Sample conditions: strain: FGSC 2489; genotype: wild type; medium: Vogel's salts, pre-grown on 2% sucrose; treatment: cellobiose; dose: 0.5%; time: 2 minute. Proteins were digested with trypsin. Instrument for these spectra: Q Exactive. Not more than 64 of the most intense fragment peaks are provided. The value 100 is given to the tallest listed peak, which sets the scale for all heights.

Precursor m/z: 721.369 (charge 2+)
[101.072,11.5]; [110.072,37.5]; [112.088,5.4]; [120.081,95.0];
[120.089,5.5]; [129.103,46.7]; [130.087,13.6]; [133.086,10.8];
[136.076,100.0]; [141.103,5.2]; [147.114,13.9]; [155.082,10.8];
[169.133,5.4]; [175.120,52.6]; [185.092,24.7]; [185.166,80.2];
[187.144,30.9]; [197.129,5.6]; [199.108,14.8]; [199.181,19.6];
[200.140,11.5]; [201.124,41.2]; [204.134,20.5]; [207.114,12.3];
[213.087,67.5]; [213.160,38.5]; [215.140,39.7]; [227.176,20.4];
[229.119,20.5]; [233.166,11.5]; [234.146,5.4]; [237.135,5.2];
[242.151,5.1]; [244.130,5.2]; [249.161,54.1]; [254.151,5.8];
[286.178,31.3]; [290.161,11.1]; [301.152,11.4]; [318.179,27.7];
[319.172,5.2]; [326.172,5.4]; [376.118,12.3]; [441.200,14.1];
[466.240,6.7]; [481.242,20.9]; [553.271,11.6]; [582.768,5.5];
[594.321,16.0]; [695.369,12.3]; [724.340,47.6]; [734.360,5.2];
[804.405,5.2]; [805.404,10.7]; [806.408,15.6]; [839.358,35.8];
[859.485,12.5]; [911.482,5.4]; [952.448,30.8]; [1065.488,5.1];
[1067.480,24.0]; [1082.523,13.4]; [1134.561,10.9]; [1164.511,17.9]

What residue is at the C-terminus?
The residue is lysine (K).

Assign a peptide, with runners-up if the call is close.
1. VLFSDNATLYNGK - 0.99

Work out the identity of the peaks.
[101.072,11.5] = ?; [110.072,37.5] = ?; [112.088,5.4] = ?; [120.081,95.0] = immonium F;
[120.089,5.5] = ?; [129.103,46.7] = y1-H2O; [130.087,13.6] = y1-NH3; [133.086,10.8] = ?;
[136.076,100.0] = immonium Y; [141.103,5.2] = ?; [147.114,13.9] = y1; [155.082,10.8] = ?;
[169.133,5.4] = ?; [175.120,52.6] = ?; [185.092,24.7] = ?; [185.166,80.2] = a2;
[187.144,30.9] = ?; [197.129,5.6] = ?; [199.108,14.8] = ?; [199.181,19.6] = ?;
[200.140,11.5] = ?; [201.124,41.2] = ?; [204.134,20.5] = y2; [207.114,12.3] = ?;
[213.087,67.5] = ?; [213.160,38.5] = b2; [215.140,39.7] = ?; [227.176,20.4] = ?;
[229.119,20.5] = ?; [233.166,11.5] = ?; [234.146,5.4] = ?; [237.135,5.2] = ?;
[242.151,5.1] = ?; [244.130,5.2] = ?; [249.161,54.1] = ?; [254.151,5.8] = ?;
[286.178,31.3] = internal-ATL; [290.161,11.1] = ?; [301.152,11.4] = y3-NH3; [318.179,27.7] = y3;
[319.172,5.2] = ?; [326.172,5.4] = ?; [376.118,12.3] = ?; [441.200,14.1] = ?;
[466.240,6.7] = ?; [481.242,20.9] = y4; [553.271,11.6] = ?; [582.768,5.5] = ?;
[594.321,16.0] = y5; [695.369,12.3] = y6; [724.340,47.6] = ?; [734.360,5.2] = ?;
[804.405,5.2] = ?; [805.404,10.7] = ?; [806.408,15.6] = ?; [839.358,35.8] = ?;
[859.485,12.5] = ?; [911.482,5.4] = ?; [952.448,30.8] = ?; [1065.488,5.1] = y10-NH3;
[1067.480,24.0] = ?; [1082.523,13.4] = y10; [1134.561,10.9] = ?; [1164.511,17.9] = ?

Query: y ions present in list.
y1, y2, y3, y4, y5, y6 and y10.

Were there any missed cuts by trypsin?
No.

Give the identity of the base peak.
The ion immonium Y gives the peak at m/z 136.076; it corresponds to the immonium ion of tyrosine.